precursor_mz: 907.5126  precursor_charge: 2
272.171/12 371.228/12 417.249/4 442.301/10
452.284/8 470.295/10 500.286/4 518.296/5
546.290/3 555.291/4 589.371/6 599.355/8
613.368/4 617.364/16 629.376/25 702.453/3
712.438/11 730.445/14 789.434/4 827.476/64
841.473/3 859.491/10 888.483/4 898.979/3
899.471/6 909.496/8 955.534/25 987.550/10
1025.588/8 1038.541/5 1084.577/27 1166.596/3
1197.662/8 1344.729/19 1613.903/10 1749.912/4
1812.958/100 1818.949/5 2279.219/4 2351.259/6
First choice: VTLGVFIEQPTPFLPR
P(correct): 0.99
PTMs: none
Molecular formula: C87H136N20O22
Monoisotopic mass: 1813.0138 Da
Mass error: -1.7 ppm
Explained intensity: 64%
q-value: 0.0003
Protein match: Procollagen-lysine,2-oxoglutarate 5-dioxygenase 2 (Plod2, Q9R0B9)
Residues: 298-313
Organism: Mus musculus
Precursor neutral mass: 1813.011 Da
Peak annotations:
272.171  y2
371.228  b4
417.249  internal-LGVF
442.301  a5
452.284  b5-H2O
470.295  b5
589.371  a6
599.355  b6-H2O
617.364  b6
629.376  y5
702.453  a7
712.438  b7-H2O
730.445  b7
827.476  y7
841.473  b8-H2O
859.491  b8
955.534  y8
987.550  b9
1084.577  y9
1197.662  y10
1344.729  y11
1613.903  y14

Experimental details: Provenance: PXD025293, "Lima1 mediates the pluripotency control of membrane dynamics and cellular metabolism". Sample origin: Mus musculus. Sample details: treatment: proximity-dependent biotinylation of Lima1 interactors; extract: anti-biotin antibody enrichment of biotinylated peptides. The proteins had been digested by trypsin. Measurements were performed with timsTOF Pro as the instrument. Peaks come from MaxQuant's processed lists, in which most multiply charged fragments are given as 1+.